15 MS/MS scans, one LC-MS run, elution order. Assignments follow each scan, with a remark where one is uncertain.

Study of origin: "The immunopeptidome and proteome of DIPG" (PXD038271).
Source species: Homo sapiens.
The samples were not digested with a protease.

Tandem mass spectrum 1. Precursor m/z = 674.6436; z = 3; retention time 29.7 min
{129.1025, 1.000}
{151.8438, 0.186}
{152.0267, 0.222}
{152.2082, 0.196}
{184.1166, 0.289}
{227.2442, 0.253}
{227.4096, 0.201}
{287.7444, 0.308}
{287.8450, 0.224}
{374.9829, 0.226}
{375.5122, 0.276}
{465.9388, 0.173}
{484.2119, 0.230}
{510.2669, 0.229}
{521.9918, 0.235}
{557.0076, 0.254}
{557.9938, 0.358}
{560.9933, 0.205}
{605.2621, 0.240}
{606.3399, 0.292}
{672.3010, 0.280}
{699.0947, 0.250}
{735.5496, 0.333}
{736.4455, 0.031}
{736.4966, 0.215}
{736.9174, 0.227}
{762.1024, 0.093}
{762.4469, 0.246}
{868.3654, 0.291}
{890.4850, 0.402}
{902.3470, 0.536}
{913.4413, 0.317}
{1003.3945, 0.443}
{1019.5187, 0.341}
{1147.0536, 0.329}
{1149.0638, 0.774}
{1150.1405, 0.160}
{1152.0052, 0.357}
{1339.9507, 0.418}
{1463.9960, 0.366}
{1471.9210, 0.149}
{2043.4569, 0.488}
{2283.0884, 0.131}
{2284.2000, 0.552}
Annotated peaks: 129.10 a2 | 902.35 y8 | 1003.39 y9 | 890.49 b9 | 1019.52 b10 | 868.37 y16-NH3++ | 672.30 y6 | 484.21 y4 | 510.27 b10++
Peptide matches:
1) GVLQGHAVQETDDTSHQEA: 0.90
Chemical formula: C82H128N26O34
Calculated monoisotopic mass: 2020.9086 Da
Residues the ladder does not order: G1-Q9, T14-S15, H16-A19

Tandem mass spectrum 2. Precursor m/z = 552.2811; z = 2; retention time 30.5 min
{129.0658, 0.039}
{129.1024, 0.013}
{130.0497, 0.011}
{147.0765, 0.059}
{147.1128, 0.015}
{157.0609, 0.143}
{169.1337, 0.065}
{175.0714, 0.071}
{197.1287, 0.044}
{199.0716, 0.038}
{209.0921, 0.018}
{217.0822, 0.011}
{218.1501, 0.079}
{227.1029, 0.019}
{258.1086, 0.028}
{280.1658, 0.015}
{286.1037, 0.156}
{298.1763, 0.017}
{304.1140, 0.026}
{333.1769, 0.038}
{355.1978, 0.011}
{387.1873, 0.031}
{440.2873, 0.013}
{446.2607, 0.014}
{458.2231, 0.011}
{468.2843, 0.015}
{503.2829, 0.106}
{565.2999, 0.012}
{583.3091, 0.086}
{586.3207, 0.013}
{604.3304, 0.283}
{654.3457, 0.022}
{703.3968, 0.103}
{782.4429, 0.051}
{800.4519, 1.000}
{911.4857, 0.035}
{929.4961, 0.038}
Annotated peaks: 800.45 y7 | 604.33 y5 | 286.10 b3-H2O | 157.06 b2-H2O | 703.40 y6 | 175.07 b2 | 169.13 PV-CO internal | 147.08 y1 | 782.44 y7-H2O | 197.13 PV internal | 129.07 y1-H2O | 199.07 SE-H2O internal | 929.50 y8 | 911.49 y8-H2O | 304.11 b3 | 227.10 EP internal | 209.09 EP-H2O internal | 586.32 y5-H2O | 217.08 SE internal | 458.22 y4-H2O | 130.05 y1-NH3
Peptide matches:
1) SSEPVKETVQ: 0.98
Chemical formula: C46H78N12O19
Calculated monoisotopic mass: 1102.5506 Da
Residues the ladder does not order: K6-V9

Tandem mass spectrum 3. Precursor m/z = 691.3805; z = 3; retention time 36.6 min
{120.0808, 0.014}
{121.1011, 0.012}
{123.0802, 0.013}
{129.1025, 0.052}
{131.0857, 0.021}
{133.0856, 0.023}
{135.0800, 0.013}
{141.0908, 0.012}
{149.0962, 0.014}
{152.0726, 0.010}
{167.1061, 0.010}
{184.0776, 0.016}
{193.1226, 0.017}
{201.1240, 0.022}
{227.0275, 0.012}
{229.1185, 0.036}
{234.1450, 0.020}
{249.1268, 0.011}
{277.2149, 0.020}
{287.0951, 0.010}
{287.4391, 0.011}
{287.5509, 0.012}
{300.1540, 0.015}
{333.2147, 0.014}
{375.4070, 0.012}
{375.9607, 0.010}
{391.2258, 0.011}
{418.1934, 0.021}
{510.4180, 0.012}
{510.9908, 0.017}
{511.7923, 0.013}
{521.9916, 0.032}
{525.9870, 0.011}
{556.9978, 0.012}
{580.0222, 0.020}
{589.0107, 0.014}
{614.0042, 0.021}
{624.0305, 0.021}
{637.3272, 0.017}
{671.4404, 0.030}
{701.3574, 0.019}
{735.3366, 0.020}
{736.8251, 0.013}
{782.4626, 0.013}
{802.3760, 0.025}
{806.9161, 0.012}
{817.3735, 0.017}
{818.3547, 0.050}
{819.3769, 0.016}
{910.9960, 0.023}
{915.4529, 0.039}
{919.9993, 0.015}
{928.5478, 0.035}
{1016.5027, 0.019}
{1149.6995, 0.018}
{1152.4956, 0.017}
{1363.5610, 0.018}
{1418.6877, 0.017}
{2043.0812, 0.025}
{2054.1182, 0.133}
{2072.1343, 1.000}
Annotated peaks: 2072.13 precursor | 129.10 y1-H2O | 915.45 b9 | 928.55 y8 | 671.44 y6 | 802.38 b8 | 911.00 b17-H2O++ | 624.03 y17+++ | 234.15 y2 | 1016.50 b10 | 701.36 b13++ | 637.33 b12++ | 920.00 b17++ | 333.21 y3 | 782.46 y7-NH3
Peptide matches:
1) SDRADLSGITKEQPLKVSK: 0.90
Chemical formula: C88H154N26O31
Calculated monoisotopic mass: 2071.1273 Da
Residues the ladder does not order: S1-D2, R3-G8, P14-K16, S18-K19

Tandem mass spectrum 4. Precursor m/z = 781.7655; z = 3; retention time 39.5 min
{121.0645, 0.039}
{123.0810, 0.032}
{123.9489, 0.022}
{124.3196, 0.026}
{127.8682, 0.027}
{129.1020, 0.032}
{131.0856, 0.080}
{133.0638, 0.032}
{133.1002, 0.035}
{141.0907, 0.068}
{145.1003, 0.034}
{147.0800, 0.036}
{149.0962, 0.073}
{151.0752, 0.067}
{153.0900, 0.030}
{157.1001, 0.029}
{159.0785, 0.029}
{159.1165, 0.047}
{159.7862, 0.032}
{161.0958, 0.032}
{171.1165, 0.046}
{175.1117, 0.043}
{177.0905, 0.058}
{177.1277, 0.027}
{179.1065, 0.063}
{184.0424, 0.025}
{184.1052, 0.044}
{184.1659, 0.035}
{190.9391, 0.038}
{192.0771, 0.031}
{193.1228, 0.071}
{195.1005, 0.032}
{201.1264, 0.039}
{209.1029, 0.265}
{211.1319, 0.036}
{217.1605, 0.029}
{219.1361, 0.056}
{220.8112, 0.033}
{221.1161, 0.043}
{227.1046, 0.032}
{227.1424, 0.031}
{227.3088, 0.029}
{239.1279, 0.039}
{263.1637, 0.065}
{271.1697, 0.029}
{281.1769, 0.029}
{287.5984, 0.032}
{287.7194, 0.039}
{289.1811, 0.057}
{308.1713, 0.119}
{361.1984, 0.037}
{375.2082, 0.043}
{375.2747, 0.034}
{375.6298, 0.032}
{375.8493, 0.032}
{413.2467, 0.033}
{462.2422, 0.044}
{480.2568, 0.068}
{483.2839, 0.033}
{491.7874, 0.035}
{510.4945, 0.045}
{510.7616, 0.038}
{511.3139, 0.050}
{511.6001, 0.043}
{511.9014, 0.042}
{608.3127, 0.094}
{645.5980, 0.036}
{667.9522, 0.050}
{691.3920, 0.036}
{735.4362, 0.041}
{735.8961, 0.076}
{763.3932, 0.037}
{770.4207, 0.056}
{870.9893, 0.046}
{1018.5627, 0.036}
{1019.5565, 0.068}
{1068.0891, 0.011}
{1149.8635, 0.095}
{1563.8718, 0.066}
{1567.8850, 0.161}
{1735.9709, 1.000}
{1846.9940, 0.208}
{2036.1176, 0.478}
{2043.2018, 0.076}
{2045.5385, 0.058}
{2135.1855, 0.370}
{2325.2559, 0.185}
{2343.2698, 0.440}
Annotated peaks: 1735.97 y16 | 2036.12 y19 | 2343.27 precursor | 2135.19 y20 | 209.10 b2 | 1846.99 y17-NH3 | 1567.89 y14 | 308.17 b3 | 608.31 b6 | 480.26 b5 | 462.24 b5-H2O | 1018.56 y19++ | 129.10 y1-H2O | 227.10 PE internal | 1068.09 y20++
Peptide matches:
1) AHVTAQPAPNPEDLKRATSIVK: 0.60

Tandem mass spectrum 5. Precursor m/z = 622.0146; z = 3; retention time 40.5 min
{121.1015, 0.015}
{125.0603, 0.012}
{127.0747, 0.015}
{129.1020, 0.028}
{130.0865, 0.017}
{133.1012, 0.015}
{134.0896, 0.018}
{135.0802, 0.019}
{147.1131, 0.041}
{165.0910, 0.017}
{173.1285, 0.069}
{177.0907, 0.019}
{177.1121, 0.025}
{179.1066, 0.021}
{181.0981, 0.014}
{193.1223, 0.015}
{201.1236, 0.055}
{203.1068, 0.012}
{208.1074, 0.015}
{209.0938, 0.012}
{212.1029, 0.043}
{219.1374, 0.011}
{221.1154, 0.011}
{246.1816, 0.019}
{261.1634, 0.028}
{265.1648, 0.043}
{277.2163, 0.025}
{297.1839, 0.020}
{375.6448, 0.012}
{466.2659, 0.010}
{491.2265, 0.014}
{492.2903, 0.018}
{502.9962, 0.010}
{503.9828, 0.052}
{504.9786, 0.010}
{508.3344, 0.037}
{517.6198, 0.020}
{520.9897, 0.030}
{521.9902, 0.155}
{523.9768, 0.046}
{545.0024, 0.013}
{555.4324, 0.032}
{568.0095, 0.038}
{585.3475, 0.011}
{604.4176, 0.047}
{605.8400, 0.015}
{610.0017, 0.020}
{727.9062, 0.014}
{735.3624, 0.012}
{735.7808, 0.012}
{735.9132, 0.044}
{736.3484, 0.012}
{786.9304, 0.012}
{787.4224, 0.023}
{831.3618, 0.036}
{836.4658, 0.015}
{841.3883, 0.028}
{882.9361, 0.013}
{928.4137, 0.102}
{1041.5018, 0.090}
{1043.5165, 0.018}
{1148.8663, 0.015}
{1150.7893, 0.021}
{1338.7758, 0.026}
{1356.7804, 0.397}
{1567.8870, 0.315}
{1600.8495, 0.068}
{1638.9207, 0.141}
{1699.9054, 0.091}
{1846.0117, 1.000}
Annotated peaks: 1356.78 y12 | 1567.89 y14 | 1638.92 y15 | 1699.91 b16-H2O | 1600.85 b15-H2O | 735.91 y13++ | 147.11 y1 | 508.33 y9++ | 831.36 b8-H2O | 129.10 y1-H2O | 1338.78 y12-H2O | 246.18 y2 | 130.09 y1-NH3 | 208.11 b2-H2O | 491.23 b5-NH3 | 209.09 b2-NH3
Peptide matches:
1) QPAPNPEDLKRATSIVK: 0.90
Chemical formula: C81H138N24O26
Calculated monoisotopic mass: 1863.0214 Da
Residues the ladder does not order: Q1-P2, P6-D8, L9-I15

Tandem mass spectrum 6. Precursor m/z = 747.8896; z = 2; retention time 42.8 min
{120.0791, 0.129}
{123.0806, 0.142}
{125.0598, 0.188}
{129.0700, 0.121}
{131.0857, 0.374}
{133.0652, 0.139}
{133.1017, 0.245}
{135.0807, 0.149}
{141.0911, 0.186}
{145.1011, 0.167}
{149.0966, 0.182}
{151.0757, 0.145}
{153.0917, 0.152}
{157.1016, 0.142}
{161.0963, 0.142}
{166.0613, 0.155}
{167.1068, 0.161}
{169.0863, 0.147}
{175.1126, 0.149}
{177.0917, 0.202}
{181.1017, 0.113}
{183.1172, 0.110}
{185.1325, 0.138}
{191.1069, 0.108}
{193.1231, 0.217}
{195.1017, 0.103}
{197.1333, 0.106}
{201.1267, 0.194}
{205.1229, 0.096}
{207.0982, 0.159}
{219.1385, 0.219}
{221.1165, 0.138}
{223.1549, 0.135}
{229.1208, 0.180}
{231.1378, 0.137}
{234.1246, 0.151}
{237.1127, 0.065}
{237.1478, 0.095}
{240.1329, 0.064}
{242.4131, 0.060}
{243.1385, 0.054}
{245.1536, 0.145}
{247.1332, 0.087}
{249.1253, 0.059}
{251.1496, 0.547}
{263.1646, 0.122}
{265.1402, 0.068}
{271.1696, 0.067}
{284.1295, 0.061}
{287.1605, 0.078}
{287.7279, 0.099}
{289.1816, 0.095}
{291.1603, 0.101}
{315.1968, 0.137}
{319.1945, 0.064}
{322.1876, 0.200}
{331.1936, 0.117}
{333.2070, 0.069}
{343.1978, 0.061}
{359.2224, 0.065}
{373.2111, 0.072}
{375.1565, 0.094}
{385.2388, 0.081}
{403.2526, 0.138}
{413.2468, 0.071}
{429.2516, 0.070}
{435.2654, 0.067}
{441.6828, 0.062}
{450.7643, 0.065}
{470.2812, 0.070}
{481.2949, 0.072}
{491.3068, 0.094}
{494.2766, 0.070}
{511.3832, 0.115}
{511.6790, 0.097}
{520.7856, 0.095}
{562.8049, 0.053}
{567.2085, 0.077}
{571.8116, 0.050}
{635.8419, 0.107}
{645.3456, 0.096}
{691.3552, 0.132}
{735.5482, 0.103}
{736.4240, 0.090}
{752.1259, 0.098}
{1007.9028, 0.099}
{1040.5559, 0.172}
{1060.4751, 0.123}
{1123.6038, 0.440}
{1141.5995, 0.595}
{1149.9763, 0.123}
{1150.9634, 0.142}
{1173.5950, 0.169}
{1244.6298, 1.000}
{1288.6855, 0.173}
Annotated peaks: 1244.63 y12 | 1141.60 b11 | 251.15 b2 | 1123.60 b11-H2O | 322.19 b3 | 1288.69 b12 | 1040.56 b10 | 1173.60 y11 | 207.10 y2 | 223.15 a2 | 691.36 y13++ | 120.08 immonium F | 635.84 b12-H2O++ | 520.79 b10++ | 435.27 b4 | 562.80 b11-NH3++
Peptide matches:
1) LHALSRYGAATFTS: 0.99
Chemical formula: C67H103N19O20
Calculated monoisotopic mass: 1493.7627 Da
Residues the ladder does not order: S5-A10, T13-S14

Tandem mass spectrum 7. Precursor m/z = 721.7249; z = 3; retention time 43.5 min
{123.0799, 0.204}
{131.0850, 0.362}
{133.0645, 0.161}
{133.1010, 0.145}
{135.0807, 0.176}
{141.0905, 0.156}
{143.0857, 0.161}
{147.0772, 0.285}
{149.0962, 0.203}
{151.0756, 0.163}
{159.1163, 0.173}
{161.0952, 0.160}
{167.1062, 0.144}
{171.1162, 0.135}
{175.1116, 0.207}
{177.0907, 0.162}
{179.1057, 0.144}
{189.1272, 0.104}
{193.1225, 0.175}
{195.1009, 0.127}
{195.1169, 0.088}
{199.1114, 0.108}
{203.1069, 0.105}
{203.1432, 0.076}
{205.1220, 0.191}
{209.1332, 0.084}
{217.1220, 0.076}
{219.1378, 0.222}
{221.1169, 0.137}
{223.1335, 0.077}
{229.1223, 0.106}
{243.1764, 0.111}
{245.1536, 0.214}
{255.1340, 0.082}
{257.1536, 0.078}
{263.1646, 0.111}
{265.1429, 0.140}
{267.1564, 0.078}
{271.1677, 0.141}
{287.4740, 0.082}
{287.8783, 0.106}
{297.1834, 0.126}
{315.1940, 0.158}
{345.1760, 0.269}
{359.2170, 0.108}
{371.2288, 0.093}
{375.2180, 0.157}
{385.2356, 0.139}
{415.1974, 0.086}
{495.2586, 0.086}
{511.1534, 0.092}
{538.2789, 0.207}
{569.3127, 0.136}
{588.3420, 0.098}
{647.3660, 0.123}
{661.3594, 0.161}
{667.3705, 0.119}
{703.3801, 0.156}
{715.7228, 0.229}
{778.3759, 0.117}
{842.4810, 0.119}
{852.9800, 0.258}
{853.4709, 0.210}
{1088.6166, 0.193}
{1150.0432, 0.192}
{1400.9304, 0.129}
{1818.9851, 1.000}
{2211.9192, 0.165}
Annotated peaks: 1818.99 b16 | 147.08 y1 | 345.18 y3 | 852.98 b15++ | 715.72 precursor-H2O+++ | 538.28 b9++ | 1088.62 y10 | 661.36 b11++ | 842.48 y8 | 667.37 y18+++ | 778.38 b6
Peptide matches:
1) YDRNTKSPLFVGKVVNPTQ: 0.90
Chemical formula: C97H155N27O29
Calculated monoisotopic mass: 2162.1484 Da
Residues the ladder does not order: D2-K6, S7-L9, F10-V11, G12-V15, P17-T18

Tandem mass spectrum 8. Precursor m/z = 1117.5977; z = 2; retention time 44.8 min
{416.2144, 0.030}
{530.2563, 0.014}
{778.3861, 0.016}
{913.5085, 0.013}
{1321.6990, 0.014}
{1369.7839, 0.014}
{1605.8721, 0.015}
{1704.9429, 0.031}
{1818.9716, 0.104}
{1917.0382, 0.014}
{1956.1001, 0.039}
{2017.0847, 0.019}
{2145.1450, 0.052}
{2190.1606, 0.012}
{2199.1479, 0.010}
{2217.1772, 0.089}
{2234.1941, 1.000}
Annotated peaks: 2234.19 precursor | 1818.97 b16 | 2145.15 b19 | 1956.10 y18 | 1704.94 b15 | 416.21 y4 | 2017.08 b18 | 778.39 b6 | 1605.87 b14 | 1369.78 y13 | 530.26 y5 | 1321.70 b11 | 913.51 y9
Peptide matches:
1) YDRNTKSPLFVGKVVNPTQA: 0.90
Chemical formula: C100H160N28O30
Calculated monoisotopic mass: 2233.1855 Da
Residues the ladder does not order: Y1-D2, R3-K6, P8-V11, G12-V14, P17-T18

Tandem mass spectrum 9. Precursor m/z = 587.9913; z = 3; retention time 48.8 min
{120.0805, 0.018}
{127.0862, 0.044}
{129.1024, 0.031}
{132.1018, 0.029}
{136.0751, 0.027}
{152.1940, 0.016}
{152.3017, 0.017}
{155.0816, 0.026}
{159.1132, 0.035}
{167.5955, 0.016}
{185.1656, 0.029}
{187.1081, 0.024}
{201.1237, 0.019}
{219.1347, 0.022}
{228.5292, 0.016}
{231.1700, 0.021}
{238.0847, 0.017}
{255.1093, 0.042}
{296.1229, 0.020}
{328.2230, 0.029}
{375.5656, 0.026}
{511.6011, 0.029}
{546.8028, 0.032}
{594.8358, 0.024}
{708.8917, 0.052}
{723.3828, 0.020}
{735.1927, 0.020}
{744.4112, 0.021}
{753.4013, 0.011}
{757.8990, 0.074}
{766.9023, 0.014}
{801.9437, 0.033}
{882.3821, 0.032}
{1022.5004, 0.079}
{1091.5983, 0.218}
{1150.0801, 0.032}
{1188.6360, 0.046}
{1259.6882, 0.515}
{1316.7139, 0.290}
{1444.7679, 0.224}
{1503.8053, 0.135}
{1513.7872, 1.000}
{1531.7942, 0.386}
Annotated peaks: 1513.79 b14-H2O | 1259.69 b11 | 1531.79 b14 | 1316.71 b12 | 1444.77 b13 | 1091.60 b9 | 1503.81 a14 | 757.90 b14-NH3++ | 1188.64 b10 | 159.11 SV-CO internal | 132.10 y1 | 136.08 immonium Y | 187.11 SV internal | 594.84 b10++ | 231.17 y2
Peptide matches:
1) SRSRNITYLPAGQSVL: 0.90
Chemical formula: C76H128N24O24
Calculated monoisotopic mass: 1760.9533 Da
Residues the ladder does not order: S1-L9

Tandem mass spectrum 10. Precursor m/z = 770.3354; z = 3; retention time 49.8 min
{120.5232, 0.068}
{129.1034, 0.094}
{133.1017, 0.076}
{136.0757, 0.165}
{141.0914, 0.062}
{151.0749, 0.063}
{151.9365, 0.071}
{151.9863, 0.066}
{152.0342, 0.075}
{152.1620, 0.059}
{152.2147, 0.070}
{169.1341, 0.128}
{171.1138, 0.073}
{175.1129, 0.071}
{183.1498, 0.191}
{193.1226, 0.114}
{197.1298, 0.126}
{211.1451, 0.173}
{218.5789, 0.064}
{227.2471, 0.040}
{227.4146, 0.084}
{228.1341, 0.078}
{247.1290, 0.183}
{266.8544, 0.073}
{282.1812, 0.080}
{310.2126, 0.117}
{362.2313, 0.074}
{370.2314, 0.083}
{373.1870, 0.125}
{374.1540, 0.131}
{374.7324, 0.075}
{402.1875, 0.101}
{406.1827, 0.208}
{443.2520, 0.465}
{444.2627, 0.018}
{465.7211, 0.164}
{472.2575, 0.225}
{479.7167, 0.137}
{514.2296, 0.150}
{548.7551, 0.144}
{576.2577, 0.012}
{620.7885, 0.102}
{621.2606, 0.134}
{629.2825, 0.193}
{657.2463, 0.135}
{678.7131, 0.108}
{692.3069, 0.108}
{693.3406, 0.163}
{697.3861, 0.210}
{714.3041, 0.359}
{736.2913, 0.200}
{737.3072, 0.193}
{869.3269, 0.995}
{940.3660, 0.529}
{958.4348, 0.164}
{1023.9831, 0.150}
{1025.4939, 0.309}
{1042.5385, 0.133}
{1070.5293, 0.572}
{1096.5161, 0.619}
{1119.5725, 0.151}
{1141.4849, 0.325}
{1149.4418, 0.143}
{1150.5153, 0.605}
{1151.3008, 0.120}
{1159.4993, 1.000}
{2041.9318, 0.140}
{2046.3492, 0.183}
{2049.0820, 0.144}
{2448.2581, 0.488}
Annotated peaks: 1159.50 b10 | 869.33 y8 | 940.37 y9 | 714.30 b6 | 1141.48 b10-H2O | 406.18 b7++ | 958.43 b8 | 514.23 b9-H2O++ | 479.72 b8++ | 657.25 y6 | 621.26 PDGHDV internal | 282.18 PLA internal
Peptide matches:
1) PERDSEPFSNPLAPDGHDVDD: 0.90
Chemical formula: C97H141N27O39
Calculated monoisotopic mass: 2307.9880 Da
Residues the ladder does not order: P1-E6, S9-N10, P11-L12, P14-D15, G16-D21

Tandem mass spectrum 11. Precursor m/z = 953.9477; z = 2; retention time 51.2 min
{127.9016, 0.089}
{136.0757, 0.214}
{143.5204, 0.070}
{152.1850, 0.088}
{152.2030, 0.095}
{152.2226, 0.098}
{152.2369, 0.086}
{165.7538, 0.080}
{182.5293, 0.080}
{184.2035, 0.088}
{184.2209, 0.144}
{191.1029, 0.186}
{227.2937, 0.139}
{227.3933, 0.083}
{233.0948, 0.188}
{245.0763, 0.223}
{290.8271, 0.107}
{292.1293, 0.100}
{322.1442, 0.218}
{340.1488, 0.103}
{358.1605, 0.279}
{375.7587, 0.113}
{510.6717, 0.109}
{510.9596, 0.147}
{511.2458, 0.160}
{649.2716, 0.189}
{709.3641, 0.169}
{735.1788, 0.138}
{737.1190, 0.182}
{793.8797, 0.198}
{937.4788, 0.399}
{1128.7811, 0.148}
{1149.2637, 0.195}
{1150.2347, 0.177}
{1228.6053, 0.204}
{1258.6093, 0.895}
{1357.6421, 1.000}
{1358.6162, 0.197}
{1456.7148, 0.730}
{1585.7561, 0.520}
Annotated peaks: 1357.64 b12 | 1258.61 y12 | 1456.71 b13 | 1585.76 b14 | 358.16 b3 | 245.08 b2 | 322.14 y3 | 136.08 immonium Y | 1228.61 b11 | 649.27 b5 | 233.09 MT internal | 191.10 y2 | 340.15 b3-H2O | 292.13 YQ internal
Peptide matches:
1) EDIYQPRAPSAEVEMTA: 0.99
Chemical formula: C81H127N21O30S
Calculated monoisotopic mass: 1905.8778 Da
Residues the ladder does not order: E1-D2, Y4-Q5, P6-A11, T16-A17

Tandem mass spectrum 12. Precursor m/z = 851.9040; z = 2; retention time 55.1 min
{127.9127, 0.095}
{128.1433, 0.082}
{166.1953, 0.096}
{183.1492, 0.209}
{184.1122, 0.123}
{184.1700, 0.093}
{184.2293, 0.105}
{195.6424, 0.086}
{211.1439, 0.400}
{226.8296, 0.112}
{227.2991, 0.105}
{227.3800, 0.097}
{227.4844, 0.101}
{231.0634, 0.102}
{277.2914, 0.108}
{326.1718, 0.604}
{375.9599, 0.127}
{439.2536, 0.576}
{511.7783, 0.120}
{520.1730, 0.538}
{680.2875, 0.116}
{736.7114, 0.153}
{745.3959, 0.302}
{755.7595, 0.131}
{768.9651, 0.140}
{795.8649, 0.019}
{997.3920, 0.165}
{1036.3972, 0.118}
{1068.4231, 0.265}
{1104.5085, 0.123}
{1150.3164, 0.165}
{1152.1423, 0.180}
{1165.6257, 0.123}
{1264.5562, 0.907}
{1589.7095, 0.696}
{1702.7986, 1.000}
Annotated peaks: 1702.80 precursor | 1264.56 y12 | 1589.71 y15 | 326.17 PLD internal | 439.25 b4 | 520.17 y5 | 211.14 b2 | 1068.42 y10 | 183.15 a2 | 997.39 y9 | 1165.63 b11-H2O | 231.06 y2-H2O
Peptide matches:
1) IPLDPVAGYKEPACDD: 0.90
Chemical formula: C75H115N17O26S
Calculated monoisotopic mass: 1701.7920 Da
Residues the ladder does not order: L3-D4, P5-V6, G8-E11, P12-D16

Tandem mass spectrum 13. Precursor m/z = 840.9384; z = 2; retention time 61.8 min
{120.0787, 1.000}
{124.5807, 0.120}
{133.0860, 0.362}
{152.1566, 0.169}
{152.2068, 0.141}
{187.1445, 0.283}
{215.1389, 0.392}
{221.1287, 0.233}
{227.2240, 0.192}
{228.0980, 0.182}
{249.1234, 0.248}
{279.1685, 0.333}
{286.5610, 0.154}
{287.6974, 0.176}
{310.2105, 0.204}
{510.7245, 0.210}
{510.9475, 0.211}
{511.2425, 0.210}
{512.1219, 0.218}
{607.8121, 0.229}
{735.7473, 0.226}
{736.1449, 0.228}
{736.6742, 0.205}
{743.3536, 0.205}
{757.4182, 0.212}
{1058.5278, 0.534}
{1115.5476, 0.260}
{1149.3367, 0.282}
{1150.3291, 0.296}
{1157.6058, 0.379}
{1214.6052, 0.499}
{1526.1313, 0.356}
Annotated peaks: 120.08 immonium F | 1058.53 b10 | 1214.61 b12 | 215.14 b2 | 1157.61 b11 | 279.17 y2 | 187.14 a2 | 249.12 TF internal | 221.13 TF-CO internal | 607.81 b12++ | 757.42 b7 | 310.21 b3-H2O
Peptide matches:
1) LTIDEKGTEAVGSTFL: 0.90
Chemical formula: C74H121N17O27
Calculated monoisotopic mass: 1679.8618 Da
Residues the ladder does not order: L1-T2, I3-G7, T8-A10, S13-T14, F15-L16

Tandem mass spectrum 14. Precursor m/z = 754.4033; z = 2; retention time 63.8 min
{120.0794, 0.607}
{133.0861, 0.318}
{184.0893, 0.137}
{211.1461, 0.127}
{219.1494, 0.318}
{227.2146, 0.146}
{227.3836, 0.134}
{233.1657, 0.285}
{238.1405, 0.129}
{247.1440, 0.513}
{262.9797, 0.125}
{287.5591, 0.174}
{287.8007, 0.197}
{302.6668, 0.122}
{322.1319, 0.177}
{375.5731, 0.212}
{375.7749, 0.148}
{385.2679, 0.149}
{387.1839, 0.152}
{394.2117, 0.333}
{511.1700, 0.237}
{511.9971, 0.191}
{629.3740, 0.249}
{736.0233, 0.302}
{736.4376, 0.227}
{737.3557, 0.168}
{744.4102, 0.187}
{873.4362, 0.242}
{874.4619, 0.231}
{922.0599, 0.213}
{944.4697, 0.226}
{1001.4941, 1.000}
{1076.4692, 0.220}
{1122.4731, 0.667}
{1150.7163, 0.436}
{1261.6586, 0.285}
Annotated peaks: 1001.49 y10 | 120.08 immonium F | 247.14 b2 | 394.21 b3 | 219.15 a2 | 1261.66 y12 | 629.37 y6 | 873.44 y8 | 944.47 y9 | 744.41 y7
Peptide matches:
1) FVFLGAEDGGQVLR: 0.90
Chemical formula: C69H106N18O20
Calculated monoisotopic mass: 1506.7831 Da
Residues the ladder does not order: F1-V2, G9-R14

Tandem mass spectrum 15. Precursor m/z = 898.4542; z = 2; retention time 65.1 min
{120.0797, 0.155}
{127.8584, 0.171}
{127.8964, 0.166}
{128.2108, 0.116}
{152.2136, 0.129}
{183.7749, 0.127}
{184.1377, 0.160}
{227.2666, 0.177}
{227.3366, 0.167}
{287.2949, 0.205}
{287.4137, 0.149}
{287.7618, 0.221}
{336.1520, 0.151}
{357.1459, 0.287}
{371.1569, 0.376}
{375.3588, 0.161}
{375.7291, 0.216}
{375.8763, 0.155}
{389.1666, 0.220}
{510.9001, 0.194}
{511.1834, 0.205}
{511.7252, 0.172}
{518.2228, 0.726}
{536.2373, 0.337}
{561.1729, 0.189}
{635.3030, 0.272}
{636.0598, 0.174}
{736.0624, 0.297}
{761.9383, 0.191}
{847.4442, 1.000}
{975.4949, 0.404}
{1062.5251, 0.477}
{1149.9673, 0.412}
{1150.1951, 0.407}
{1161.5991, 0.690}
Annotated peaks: 847.44 y8 | 518.22 b5-H2O | 1161.60 y11 | 1062.53 y10 | 975.49 y9 | 371.16 b4-H2O | 536.24 b5 | 635.30 b6 | 389.17 b4 | 120.08 immonium F
Peptide matches:
1) (+42.01)-STGTFVVSQPLNYRGGA: 0.90
Chemical formula: C79H122N22O26
Calculated monoisotopic mass: 1794.8901 Da
Residues the ladder does not order: S1-T4, P10-A17